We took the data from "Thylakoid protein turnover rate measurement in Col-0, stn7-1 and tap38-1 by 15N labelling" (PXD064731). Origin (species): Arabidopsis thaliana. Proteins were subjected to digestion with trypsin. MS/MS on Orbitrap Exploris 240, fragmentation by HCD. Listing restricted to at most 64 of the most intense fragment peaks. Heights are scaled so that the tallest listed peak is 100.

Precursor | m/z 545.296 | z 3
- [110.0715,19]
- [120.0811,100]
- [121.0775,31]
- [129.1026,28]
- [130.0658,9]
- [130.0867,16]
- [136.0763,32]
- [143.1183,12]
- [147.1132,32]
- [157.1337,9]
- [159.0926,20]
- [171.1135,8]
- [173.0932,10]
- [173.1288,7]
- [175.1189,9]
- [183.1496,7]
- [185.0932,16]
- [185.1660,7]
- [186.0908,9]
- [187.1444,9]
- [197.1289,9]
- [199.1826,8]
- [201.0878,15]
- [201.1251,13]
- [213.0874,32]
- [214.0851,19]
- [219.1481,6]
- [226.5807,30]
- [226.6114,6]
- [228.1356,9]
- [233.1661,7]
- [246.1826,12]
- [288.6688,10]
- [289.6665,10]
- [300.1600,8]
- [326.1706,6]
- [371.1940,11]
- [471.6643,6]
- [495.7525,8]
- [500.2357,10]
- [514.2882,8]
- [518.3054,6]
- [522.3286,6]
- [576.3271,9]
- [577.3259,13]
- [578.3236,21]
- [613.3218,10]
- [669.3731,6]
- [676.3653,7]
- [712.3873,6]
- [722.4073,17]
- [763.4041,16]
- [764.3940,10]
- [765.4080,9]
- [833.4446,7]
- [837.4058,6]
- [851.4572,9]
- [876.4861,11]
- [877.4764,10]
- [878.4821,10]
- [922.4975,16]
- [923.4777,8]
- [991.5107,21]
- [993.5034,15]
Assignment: LEDALAVAEAEYLVK [confident, 99%]
Molecular formula: C74H120N16O25; Calculated monoisotopic mass: 1632.8611 Da; Explained intensity: 23%; Cleavages seen: 7 of 14; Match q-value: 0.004; Observed mass: 1632.866 Da; Residues the ladder does not order: L1-A6, A10-E11, Y12-L13
Assignments:
- [110.0715,19] <unassigned>
- [120.0811,100] <unassigned>
- [121.0775,31] <unassigned>
- [129.1026,28] <y1-H2O>
- [130.0658,9] <unassigned>
- [130.0867,16] <y1-NH3>
- [136.0763,32] <imm(Y)>
- [143.1183,12] <unassigned>
- [147.1132,32] <y1>
- [157.1337,9] <unassigned>
- [159.0926,20] <unassigned>
- [171.1135,8] <unassigned>
- [173.0932,10] <unassigned>
- [173.1288,7] <unassigned>
- [175.1189,9] <unassigned>
- [183.1496,7] <unassigned>
- [185.0932,16] <unassigned>
- [185.1660,7] <unassigned>
- [186.0908,9] <unassigned>
- [187.1444,9] <unassigned>
- [197.1289,9] <unassigned>
- [199.1826,8] <unassigned>
- [201.0878,15] <unassigned>
- [201.1251,13] <unassigned>
- [213.0874,32] <unassigned>
- [214.0851,19] <unassigned>
- [219.1481,6] <unassigned>
- [226.5807,30] <unassigned>
- [226.6114,6] <unassigned>
- [228.1356,9] <unassigned>
- [233.1661,7] <unassigned>
- [246.1826,12] <y2>
- [288.6688,10] <unassigned>
- [289.6665,10] <unassigned>
- [300.1600,8] <unassigned>
- [326.1706,6] <unassigned>
- [371.1940,11] <unassigned>
- [471.6643,6] <unassigned>
- [495.7525,8] <unassigned>
- [500.2357,10] <unassigned>
- [514.2882,8] <unassigned>
- [518.3054,6] <unassigned>
- [522.3286,6] <y4>
- [576.3271,9] <unassigned>
- [577.3259,13] <unassigned>
- [578.3236,21] <unassigned>
- [613.3218,10] <b6>
- [669.3731,6] <unassigned>
- [676.3653,7] <unassigned>
- [712.3873,6] <b7>
- [722.4073,17] <y6>
- [763.4041,16] <unassigned>
- [764.3940,10] <unassigned>
- [765.4080,9] <b8-H2O>
- [833.4446,7] <y7-H2O>
- [837.4058,6] <unassigned>
- [851.4572,9] <y7>
- [876.4861,11] <unassigned>
- [877.4764,10] <unassigned>
- [878.4821,10] <unassigned>
- [922.4975,16] <y8>
- [923.4777,8] <unassigned>
- [991.5107,21] <unassigned>
- [993.5034,15] <unassigned>